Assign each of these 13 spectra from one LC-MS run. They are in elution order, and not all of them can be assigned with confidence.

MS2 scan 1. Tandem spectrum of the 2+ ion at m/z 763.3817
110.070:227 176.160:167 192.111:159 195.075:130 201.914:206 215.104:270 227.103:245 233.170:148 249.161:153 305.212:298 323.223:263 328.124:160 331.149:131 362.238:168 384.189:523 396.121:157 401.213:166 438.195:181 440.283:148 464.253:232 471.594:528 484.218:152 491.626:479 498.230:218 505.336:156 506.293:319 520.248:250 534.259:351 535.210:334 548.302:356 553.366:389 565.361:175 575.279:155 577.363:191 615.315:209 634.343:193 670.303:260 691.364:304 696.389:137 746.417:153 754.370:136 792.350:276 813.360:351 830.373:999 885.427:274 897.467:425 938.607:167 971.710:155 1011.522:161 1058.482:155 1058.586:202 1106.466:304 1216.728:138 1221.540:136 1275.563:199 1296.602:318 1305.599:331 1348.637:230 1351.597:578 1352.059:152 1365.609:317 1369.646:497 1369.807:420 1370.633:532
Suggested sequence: [TMTpro]-YIDSNNNPER
Chance of being right: 0.99
Other possibilities: nothing close
Ions assigned: 305.212 -> intact tag | 384.189 -> y3-NH3 | 401.213 -> y3 | 440.283 -> a1 | 498.230 -> y4-NH3 | 553.366 -> a2 | 696.389 -> b3 | 754.370 -> p-H2O^2+ | 830.373 -> y7 | 897.467 -> b5 | 1058.482 -> y9

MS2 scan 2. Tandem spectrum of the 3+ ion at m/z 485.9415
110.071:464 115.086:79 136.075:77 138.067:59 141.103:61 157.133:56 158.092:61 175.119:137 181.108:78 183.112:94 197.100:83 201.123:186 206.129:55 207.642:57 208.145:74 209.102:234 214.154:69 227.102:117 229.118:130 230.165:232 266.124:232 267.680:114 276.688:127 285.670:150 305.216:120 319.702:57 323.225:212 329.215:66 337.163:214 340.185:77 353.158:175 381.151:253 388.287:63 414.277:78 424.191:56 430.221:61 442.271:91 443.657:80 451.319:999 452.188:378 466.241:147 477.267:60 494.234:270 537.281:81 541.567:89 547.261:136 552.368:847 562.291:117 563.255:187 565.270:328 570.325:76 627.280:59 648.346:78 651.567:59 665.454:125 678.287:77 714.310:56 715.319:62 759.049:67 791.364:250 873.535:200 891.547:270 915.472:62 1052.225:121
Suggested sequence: LDGAHAPELTK[TMTpro]
Chance of being right: 0.99
Other possibilities: nothing close
Ions assigned: 110.071 -> imm. H | 181.108 -> int AH-CO | 201.123 -> a2 | 209.102 -> int AH | 227.102 -> int PE | 229.118 -> b2 | 266.124 -> int GAH | 267.680 -> y2-H2O^2+ | 276.688 -> y2^2+ | 305.216 -> intact tag | 337.163 -> int GAHA | 340.185 -> int PEL | 381.151 -> int DGAH | 451.319 -> y1 | 466.241 -> a5 | 494.234 -> b5 | 547.261 -> b6-H2O | 552.368 -> y2 | 565.270 -> b6 | 665.454 -> y3 | 791.364 -> b8 | 873.535 -> y5-H2O | 891.547 -> y5

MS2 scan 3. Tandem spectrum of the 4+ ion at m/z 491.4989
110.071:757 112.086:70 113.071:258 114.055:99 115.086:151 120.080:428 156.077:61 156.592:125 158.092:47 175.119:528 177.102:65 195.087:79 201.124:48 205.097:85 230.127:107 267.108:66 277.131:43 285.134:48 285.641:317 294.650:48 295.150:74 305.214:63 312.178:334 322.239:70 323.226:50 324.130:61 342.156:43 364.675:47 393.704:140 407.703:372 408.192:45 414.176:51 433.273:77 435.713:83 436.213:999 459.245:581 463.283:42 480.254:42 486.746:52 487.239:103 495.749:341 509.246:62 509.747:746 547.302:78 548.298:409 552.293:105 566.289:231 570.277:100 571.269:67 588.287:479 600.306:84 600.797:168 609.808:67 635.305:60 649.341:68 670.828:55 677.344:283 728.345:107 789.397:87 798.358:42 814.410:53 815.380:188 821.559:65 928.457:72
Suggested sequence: [TMTpro]-QDEHGFISREFHR with an M+1 precursor
Chance of being right: 0.90
Other possibilities: nothing close
Ions assigned: 110.071 -> imm. H | 112.086 -> imm. R-NH3 | 120.080 -> imm. F | 156.592 -> y2^2+ | 158.092 -> y1-NH3 | 175.119 -> y1 | 177.102 -> int GF-CO | 195.087 -> int HG | 201.124 -> int IS | 205.097 -> int GF | 230.127 -> y3^2+ | 267.108 -> int EH | 285.134 -> int FH | 285.641 -> y4-H2O^2+ | 294.650 -> y4^2+ | 295.150 -> y2-NH3 | 305.214 -> intact tag | 312.178 -> y2 | 324.130 -> int EHG | 342.156 -> int HGF | 407.703 -> b4^2+ | 414.176 -> int EFH | 433.273 -> b1 | 436.213 -> b5^2+ | 459.245 -> y3 | 486.746 -> p-H2O^4+ | 509.747 -> b6^2+ | 548.298 -> b2 | 566.289 -> b7^2+ | 570.277 -> y4-H2O | 571.269 -> y4-NH3 | 588.287 -> y4 | 600.797 -> b8-H2O^2+ | 609.808 -> b8^2+ | 649.341 -> a3 | 677.344 -> b3 | 814.410 -> b4

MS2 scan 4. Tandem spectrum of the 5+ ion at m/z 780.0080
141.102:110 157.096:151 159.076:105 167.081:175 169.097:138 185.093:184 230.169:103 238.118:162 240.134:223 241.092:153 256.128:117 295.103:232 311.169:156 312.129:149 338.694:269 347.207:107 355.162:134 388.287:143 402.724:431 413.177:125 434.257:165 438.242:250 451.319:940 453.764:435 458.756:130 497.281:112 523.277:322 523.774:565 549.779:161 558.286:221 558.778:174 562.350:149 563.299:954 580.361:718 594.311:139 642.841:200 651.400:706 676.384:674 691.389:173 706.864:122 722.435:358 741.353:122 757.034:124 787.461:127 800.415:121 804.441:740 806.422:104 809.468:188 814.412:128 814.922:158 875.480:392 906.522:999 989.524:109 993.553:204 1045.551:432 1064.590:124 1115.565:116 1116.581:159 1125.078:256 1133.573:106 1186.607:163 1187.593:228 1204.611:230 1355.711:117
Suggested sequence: [TMTpro]-EELQANGSAPAADK[TMTpro]EEPAAAGSGAASPSAAEK[TMTpro] with an M+1 precursor
Chance of being right: 0.99
Other possibilities: nothing close
Ions assigned: 141.102 -> int AP-CO | 157.096 -> int SP-CO | 159.076 -> int SA | 167.081 -> int SP-H2O | 169.097 -> int AP | 185.093 -> int SP | 238.118 -> int SAP-H2O | 240.134 -> int APA | 256.128 -> int SAP | 311.169 -> int APAA | 355.162 -> int PAAD | 434.257 -> b1 | 451.319 -> y1 | 453.764 -> y6^2+ | 497.281 -> y7^2+ | 562.350 -> y2-H2O | 563.299 -> b2 | 580.361 -> y2 | 651.400 -> y3 | 676.384 -> b3 | 691.389 -> int K[TMTpro]EE | 722.435 -> y4 | 787.461 -> int PAADK[TMTpro] | 804.441 -> b4 | 806.422 -> int DK[TMTpro]EE | 809.468 -> y5 | 875.480 -> b5 | 906.522 -> y6 | 989.524 -> b6 | 993.553 -> y7 | 1064.590 -> y8 | 1115.565 -> b8-H2O | 1125.078 -> b16^2+ | 1133.573 -> b8 | 1186.607 -> b9-H2O | 1187.593 -> b9-NH3 | 1204.611 -> b9

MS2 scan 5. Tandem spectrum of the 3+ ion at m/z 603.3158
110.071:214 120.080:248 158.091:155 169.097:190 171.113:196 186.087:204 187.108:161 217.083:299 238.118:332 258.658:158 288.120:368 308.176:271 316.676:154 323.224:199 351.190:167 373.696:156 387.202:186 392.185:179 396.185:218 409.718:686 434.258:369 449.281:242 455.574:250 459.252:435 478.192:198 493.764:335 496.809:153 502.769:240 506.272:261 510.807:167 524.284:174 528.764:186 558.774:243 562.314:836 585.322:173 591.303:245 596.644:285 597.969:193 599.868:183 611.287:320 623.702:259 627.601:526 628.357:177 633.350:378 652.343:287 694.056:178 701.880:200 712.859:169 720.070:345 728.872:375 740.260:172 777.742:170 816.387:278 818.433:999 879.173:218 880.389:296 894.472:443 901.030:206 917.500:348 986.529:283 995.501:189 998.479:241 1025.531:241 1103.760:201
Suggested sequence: [TMTpro]-EQANAVSEAVVSSVN
Chance of being right: 0.80
Other possibilities: other (0.20)
Ions assigned: 434.258 -> b1 | 562.314 -> b2 | 633.350 -> b3 | 818.433 -> b5 | 917.500 -> b6 | 986.529 -> b7-H2O

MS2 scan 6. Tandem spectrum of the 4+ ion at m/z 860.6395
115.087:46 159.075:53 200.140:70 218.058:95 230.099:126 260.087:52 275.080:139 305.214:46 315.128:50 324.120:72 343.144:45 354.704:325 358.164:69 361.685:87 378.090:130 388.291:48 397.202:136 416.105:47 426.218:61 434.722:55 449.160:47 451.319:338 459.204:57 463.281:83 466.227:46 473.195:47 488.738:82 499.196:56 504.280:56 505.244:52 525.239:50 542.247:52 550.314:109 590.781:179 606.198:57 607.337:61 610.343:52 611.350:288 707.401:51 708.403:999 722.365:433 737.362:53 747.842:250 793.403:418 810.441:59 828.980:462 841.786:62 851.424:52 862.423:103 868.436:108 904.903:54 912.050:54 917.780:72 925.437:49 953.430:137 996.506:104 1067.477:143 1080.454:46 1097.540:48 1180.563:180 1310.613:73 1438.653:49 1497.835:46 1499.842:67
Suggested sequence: [TMTpro]-GTSGDAC[Carbamidomethyl]NLEQGLC[Carbamidomethyl]GC[Carbamidomethyl]VEETGAC[Carbamidomethyl]PC[Carbamidomethyl]K[TMTpro] with an M+1 precursor
Chance of being right: 0.99
Other possibilities: nothing close
Ions assigned: 159.075 -> int TG | 218.058 -> int C[Carbamidomethyl]G | 260.087 -> int SGD | 275.080 -> int C[Carbamidomethyl]N | 305.214 -> intact tag | 315.128 -> int EQG | 354.704 -> y3^2+ | 358.164 -> int VEE | 378.090 -> int C[Carbamidomethyl]GC[Carbamidomethyl] | 434.722 -> y4^2+ | 451.319 -> y1 | 459.204 -> int AC[Carbamidomethyl]NL | 463.281 -> b2 | 550.314 -> b3 | 607.337 -> b4 | 611.350 -> y2 | 708.403 -> y3 | 722.365 -> b5 | 793.403 -> b6 | 868.436 -> y4 | 925.437 -> a7 | 953.430 -> b7 | 1067.477 -> b8 | 1097.540 -> y7 | 1180.563 -> b9

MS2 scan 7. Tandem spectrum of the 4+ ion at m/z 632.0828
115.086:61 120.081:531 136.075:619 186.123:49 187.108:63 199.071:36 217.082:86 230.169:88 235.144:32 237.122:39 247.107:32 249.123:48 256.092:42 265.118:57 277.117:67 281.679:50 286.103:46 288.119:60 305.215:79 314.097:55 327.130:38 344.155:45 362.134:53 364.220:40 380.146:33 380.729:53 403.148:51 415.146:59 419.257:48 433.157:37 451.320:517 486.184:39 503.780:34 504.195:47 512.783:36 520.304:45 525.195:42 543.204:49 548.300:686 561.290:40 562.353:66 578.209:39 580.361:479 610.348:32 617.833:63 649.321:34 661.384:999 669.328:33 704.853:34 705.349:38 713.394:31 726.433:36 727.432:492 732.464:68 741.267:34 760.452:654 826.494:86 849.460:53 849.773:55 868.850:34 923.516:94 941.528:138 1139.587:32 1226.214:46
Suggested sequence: [TMTpro]-GGELVYTDSEARDVFEK[TMTpro] with an M+2 precursor
Chance of being right: 0.90
Other possibilities: nothing close
Ions assigned: 120.081 -> imm. F | 136.075 -> imm. Y | 199.071 -> int TD-H2O | 217.082 -> int TD | 237.122 -> int YT-CO | 247.107 -> int YT-H2O | 249.123 -> int FE-CO | 265.118 -> int YT | 277.117 -> int FE | 281.679 -> y2-H2O^2+ | 288.119 -> int SEA | 305.215 -> intact tag | 362.134 -> int YTD-H2O | 364.220 -> y3^2+ | 380.146 -> int YTD | 403.148 -> int DSEA | 419.257 -> b2 | 433.157 -> int TDSE | 451.320 -> y1 | 520.304 -> a3 | 548.300 -> b3 | 562.353 -> y2-H2O | 580.361 -> y2 | 661.384 -> b4 | 727.432 -> y3 | 760.452 -> b5 | 826.494 -> y4 | 923.516 -> b6 | 941.528 -> y5 | 1139.587 -> b8

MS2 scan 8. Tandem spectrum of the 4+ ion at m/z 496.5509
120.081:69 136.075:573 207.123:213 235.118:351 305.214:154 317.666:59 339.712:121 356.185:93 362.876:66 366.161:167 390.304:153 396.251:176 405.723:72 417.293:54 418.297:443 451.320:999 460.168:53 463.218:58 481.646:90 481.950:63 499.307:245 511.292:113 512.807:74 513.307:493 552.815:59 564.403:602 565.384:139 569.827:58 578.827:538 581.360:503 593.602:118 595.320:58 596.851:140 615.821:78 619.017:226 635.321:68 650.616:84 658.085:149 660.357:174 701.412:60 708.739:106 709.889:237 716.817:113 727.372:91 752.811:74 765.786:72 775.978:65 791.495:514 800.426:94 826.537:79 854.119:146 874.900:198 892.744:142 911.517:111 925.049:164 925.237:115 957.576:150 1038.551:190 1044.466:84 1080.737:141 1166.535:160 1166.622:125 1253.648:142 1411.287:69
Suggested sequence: [TMTpro]-IYPLPHMYVIK[TMTpro] with an M+1 precursor
Chance of being right: 0.99
Other possibilities: nothing close
Ions assigned: 136.075 -> imm. Y | 207.123 -> int PH-CO | 235.118 -> int PH | 305.214 -> intact tag | 390.304 -> a1 | 418.297 -> b1 | 451.320 -> y1 | 513.307 -> b6^2+ | 564.403 -> y2 | 569.827 -> b7-H2O^2+ | 578.827 -> b7^2+ | 581.360 -> b2 | 660.357 -> b8^2+ | 701.412 -> y9^2+ | 709.889 -> b9^2+ | 791.495 -> b4 | 826.537 -> y4 | 957.576 -> y5

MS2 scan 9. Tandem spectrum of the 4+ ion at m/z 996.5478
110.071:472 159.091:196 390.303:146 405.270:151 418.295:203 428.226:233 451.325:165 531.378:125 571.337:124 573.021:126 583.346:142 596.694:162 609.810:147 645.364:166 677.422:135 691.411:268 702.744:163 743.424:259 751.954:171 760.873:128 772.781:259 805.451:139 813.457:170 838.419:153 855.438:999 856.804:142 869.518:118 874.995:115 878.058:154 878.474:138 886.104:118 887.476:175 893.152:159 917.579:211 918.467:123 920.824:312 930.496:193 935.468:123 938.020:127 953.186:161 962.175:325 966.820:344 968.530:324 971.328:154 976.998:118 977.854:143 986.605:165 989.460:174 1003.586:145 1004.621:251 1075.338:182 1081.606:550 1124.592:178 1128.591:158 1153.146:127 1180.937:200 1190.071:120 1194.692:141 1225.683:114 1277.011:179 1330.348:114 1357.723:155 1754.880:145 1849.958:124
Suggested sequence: [TMTpro]-IIC[Carbamidomethyl]ILSHPIK[TMTpro]NTNDANSC[Carbamidomethyl]QIIIPQNQVNR with an M+1 precursor
Chance of being right: 0.90
Other possibilities: nothing close
Ions assigned: 110.071 -> imm. H | 390.303 -> a1 | 418.295 -> b1 | 428.226 -> y7^2+ | 531.378 -> b2 | 571.337 -> b7^2+ | 691.411 -> b3 | 743.424 -> b14^3+ | 838.419 -> y7-NH3 | 855.438 -> y7 | 887.476 -> b18^3+ | 917.579 -> b5 | 935.468 -> y16^2+ | 968.530 -> y8 | 986.605 -> b6-H2O | 1004.621 -> b6 | 1081.606 -> y9 | 1194.692 -> y10 | 1754.880 -> y15

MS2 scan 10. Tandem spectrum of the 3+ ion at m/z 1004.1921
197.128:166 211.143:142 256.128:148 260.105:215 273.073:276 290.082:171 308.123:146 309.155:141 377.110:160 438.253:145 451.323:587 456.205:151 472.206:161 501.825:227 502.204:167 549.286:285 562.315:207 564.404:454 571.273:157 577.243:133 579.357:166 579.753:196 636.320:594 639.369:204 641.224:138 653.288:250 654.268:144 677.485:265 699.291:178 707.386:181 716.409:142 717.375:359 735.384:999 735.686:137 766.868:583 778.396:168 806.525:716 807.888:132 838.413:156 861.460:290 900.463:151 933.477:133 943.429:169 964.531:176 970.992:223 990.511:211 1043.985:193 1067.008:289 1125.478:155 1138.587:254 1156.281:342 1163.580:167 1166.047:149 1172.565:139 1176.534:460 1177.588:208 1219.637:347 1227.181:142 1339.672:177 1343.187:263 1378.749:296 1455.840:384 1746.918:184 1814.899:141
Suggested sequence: [TMTpro]-EDSVPTGAEENVVC[Carbamidomethyl]ESPVEIIK[TMTpro] with an M+1 precursor
Chance of being right: 0.99
Other possibilities: nothing close
Ions assigned: 256.128 -> int PTG | 377.110 -> int C[Carbamidomethyl]ES | 451.323 -> y1 | 456.205 -> int PTGAE | 472.206 -> int EENV | 501.825 -> y6^2+ | 549.286 -> b2 | 564.404 -> y2 | 636.320 -> b3 | 677.485 -> y3 | 707.386 -> a4 | 717.375 -> b4-H2O | 735.384 -> b4 | 806.525 -> y4 | 933.477 -> b6 | 990.511 -> b7 | 1172.565 -> b9-H2O | 1378.749 -> y9

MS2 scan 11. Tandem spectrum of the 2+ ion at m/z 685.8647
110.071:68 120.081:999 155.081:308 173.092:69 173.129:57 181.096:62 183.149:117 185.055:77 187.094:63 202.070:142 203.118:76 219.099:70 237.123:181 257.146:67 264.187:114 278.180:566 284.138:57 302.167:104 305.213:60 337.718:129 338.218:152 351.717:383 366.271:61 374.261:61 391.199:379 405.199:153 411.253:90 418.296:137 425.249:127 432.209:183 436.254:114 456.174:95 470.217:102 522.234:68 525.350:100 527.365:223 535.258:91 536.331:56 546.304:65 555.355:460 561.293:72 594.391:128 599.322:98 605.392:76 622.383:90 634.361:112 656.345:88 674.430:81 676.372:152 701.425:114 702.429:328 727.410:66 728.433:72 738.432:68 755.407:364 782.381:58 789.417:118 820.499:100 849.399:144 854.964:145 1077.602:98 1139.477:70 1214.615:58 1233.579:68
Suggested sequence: [TMTpro]-LHFFMPGFA
Chance of being right: 0.99
Other possibilities: nothing close
Ions assigned: 110.071 -> imm. H | 120.081 -> imm. F | 237.123 -> y2 | 305.213 -> intact tag | 391.199 -> y4 | 418.296 -> b1 | 425.249 -> b4^2+ | 522.234 -> y5 | 527.365 -> a2 | 555.355 -> b2 | 674.430 -> a3 | 702.429 -> b3 | 1077.602 -> b6

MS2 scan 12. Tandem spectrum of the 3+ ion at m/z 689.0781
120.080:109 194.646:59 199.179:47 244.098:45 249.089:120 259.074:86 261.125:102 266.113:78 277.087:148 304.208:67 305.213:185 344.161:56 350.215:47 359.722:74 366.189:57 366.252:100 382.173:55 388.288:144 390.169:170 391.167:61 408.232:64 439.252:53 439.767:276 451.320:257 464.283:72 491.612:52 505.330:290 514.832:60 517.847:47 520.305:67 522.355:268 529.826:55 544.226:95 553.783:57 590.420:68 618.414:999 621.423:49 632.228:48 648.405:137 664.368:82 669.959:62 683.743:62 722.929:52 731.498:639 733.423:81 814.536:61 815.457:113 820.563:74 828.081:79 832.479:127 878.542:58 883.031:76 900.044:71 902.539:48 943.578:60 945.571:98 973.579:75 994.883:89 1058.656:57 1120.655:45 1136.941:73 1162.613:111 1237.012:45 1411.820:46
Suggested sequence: [TMTpro]-TVLIM[Oxidation]ELINN[Ammonia-loss]VAK[TMTpro]
Chance of being right: 0.40
Other possibilities: [TMTpro]-TVLIM[Oxidation]ELIN[Ammonia-loss]NVAK[TMTpro] (0.35); other (0.25)
Ions assigned (top candidate): 249.089 -> int M[Oxidation]E-CO | 259.074 -> int M[Oxidation]E-H2O | 261.125 -> int IM[Oxidation] | 277.087 -> int M[Oxidation]E | 305.213 -> intact tag | 359.722 -> y4^2+ | 382.173 -> int NN[Ammonia-loss]VA | 390.169 -> int IM[Oxidation]E | 408.232 -> y5-NH3^2+ | 451.320 -> y1 | 505.330 -> b2 | 522.355 -> y2 | 529.826 -> y7^2+ | 590.420 -> a3 | 618.414 -> b3 | 621.423 -> y3 | 731.498 -> b4 | 814.536 -> b5-CH4SO | 815.457 -> y5-NH3 | 832.479 -> y5 | 878.542 -> b5 | 943.578 -> b6-CH4SO | 945.571 -> y6 | 1058.656 -> y7 | 1120.655 -> b7

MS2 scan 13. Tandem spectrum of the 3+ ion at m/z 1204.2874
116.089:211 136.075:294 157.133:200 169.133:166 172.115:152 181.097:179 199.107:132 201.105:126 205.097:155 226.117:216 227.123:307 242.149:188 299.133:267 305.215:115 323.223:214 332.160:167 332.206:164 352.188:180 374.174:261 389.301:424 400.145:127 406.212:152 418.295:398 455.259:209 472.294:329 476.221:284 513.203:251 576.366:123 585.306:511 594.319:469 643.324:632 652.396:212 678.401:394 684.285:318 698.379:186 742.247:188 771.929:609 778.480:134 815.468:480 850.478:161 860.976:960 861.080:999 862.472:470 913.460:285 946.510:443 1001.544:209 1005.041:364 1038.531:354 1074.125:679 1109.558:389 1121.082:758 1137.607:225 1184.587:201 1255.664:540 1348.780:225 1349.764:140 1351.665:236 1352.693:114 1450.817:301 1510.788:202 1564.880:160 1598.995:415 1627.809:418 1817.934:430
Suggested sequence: [TMTpro]-LFSYMYSTAPTPQPGTGGTPLAGFGYGLPISR with an M+2 precursor
Chance of being right: 0.90
Other possibilities: nothing close
Ions assigned: 136.075 -> imm. Y | 242.149 -> int LAG | 305.215 -> intact tag | 418.295 -> b1 | 455.259 -> y4-NH3 | 472.294 -> y4 | 652.396 -> b3 | 815.468 -> b4 | 862.472 -> y8 | 946.510 -> b5 | 1109.558 -> b6 | 1121.082 -> y23^2+ | 1137.607 -> y11 | 1817.934 -> y19

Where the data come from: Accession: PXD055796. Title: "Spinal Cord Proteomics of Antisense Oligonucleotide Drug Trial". The sample was sourced from Homo sapiens. Recorded for this sample: run type: fraction series; material: spinal cord tissue; extract: high-pH reversed-phase peptide fraction; fraction: 49. Protease used: trypsin. Setup: Orbitrap Astral, HCD.